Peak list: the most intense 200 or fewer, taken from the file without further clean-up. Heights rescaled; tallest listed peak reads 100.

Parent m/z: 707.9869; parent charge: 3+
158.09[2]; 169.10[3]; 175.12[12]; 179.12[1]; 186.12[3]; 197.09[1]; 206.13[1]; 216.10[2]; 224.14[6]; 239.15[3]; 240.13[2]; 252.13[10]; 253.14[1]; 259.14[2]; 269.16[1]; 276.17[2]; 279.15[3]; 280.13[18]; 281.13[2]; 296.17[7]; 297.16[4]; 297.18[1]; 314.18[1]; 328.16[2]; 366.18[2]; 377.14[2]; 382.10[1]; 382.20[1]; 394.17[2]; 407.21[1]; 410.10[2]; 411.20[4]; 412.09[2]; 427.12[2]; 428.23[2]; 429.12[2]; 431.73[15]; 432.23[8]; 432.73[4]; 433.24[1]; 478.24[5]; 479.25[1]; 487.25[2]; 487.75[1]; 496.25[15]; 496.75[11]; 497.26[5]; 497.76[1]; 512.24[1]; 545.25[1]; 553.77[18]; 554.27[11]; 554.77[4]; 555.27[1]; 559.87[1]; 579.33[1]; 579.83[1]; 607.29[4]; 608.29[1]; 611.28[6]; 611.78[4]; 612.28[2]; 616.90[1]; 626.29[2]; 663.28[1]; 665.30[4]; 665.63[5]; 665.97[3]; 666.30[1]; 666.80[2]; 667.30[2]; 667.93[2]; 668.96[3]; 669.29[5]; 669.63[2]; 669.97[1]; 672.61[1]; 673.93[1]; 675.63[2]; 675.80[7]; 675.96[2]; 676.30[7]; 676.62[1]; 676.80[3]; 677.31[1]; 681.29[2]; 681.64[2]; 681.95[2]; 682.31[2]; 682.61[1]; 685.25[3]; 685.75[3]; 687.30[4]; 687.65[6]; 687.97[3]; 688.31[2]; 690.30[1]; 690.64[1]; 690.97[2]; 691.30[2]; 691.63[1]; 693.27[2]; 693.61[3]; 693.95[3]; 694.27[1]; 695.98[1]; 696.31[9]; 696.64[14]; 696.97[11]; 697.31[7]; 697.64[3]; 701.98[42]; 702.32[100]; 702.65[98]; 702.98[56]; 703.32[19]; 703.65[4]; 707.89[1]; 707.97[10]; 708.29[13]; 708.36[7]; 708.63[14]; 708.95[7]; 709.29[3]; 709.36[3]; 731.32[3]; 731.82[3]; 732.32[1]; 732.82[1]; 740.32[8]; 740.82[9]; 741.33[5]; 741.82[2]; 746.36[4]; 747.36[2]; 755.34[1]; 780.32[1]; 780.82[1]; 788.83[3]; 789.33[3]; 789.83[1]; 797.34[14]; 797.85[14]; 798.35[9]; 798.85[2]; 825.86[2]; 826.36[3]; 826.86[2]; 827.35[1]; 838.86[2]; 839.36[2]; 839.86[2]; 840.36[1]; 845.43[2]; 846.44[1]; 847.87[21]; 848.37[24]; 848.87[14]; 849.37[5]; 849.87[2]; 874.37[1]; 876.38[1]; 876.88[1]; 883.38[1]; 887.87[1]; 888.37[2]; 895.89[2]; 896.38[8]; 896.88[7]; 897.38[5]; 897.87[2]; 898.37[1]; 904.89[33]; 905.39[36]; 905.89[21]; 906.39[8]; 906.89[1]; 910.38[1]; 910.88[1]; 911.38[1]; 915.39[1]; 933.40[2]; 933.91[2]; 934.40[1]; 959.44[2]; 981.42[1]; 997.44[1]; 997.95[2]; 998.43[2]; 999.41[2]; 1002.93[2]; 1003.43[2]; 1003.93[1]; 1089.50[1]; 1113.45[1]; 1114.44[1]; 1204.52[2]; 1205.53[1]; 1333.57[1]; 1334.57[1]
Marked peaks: 175.12: y1 | 276.17: y2 | 407.21: y3 | 478.24: y4 | 607.29: y5 | 382.20: y6^2 | 431.73: y7^2 | 496.25: y8^2 | 553.77: y9^2 | 611.28: y10^2 | 675.80: y11^2 | 740.32: y12^2 | 797.34: y13^2 | 847.87: y14^2 | 904.89: y15^2 | 997.44: y16^2 | 665.30: y16^3 | 314.18: b2 | 428.23: b3 | 158.09: y1-NH3 | 259.14: y2-NH3 | 746.36: y6-NH3 | 845.43: y7-NH3 | 487.25: y8-H2O^2 | 1089.50: y9-NH3 | 545.25: y9-NH3^2 | 1204.52: y10-NH3 | 1333.57: y11-NH3 | 666.80: y11-H2O^2 | 731.32: y12-H2O^2 | 788.83: y13-NH3^2 | 838.86: y14-H2O^2 | 839.36: y14-NH3^2 | 895.89: y15-H2O^2 | 896.38: y15-NH3^2 | 296.17: b2-H2O | 297.16: b2-NH3 | 411.20: b3-NH3 | 512.24: b4-NH3 | 626.29: b5-NH3 | 755.34: b6-NH3 | 1113.45: b9-H2O | 701.98: precursor-H2O^3 | 702.32: precursor-NH3^3 | 216.10: internal-NT | 297.18: b2-H2O iso1 | 432.23: y7^2 iso1 | 432.73: y7^2 iso2 | 433.24: y7^2 iso3 | 479.25: y4 iso1 | 487.75: y8-H2O^2 iso1 | 496.75: y8^2 iso1 | 497.26: y8^2 iso2 | 497.76: y8^2 iso3 | 554.27: y9^2 iso1 | 554.77: y9^2 iso2 | 555.27: y9^2 iso3 | 608.29: y5 iso1 | 611.78: y10^2 iso1 | 612.28: y10^2 iso2 | 665.63: y16^3 iso1 | 665.97: y16^3 iso2 | 666.30: y16^3 iso3 | 667.30: y11-H2O^2 iso1 | 676.30: y11^2 iso1 | 676.80: y11^2 iso2 | 677.31: y11^2 iso3 | 702.65: precursor-NH3^3 iso1 | 702.98: precursor-NH3^3 iso2 | 703.32: precursor-NH3^3 iso3 | 731.82: y12-H2O^2 iso1 | 732.32: y12-H2O^2 iso2 | 732.82: y12-H2O^2 iso3 | 740.82: y12^2 iso1 | 741.33: y12^2 iso2 | 741.82: y12^2 iso3 | 747.36: y6-NH3 iso1 | 789.33: y13-NH3^2 iso1 | 789.83: y13-NH3^2 iso2 | 797.85: y13^2 iso1 | 798.35: y13^2 iso2 | 798.85: y13^2 iso3 | 839.86: y14-NH3^2 iso1 | 840.36: y14-NH3^2 iso2 | 846.44: y7-NH3 iso1 | 848.37: y14^2 iso1 | 848.87: y14^2 iso2 | 849.37: y14^2 iso3 | 896.88: y15-NH3^2 iso1 | 897.38: y15-NH3^2 iso2 | 897.87: y15-NH3^2 iso3 | 905.39: y15^2 iso1 | 905.89: y15^2 iso2 | 906.39: y15^2 iso3 | 1114.44: b9-H2O iso1 | 1205.53: y10-NH3 iso1 | 1334.57: y11-NH3 iso1
Putative peptide: QK[Carbamidomethyl]NTNEEDDEVREAMTR
Match confidence: fair
Runners-up: [Carbamidomethyl]-QKNTNEEDDEVREAMTR (speculative)
Neutral mass: 2120.939 Da

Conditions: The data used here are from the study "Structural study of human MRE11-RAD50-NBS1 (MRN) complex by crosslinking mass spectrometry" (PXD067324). Derived from Homo sapiens. Recorded for this sample: material: purified recombinant MRN complex with ATM and DNA; strain: Expi293F (expression host); treatment: BS3 crosslinking with 80 bp dsDNA, ATP and ATM; extract: in-gel trypsin digest. Enzyme: trypsin. The instrument in this experiment was Orbitrap Exploris 480. The peak lists were processed by MaxQuant, which moves fragments of known charge to their 1+ m/z.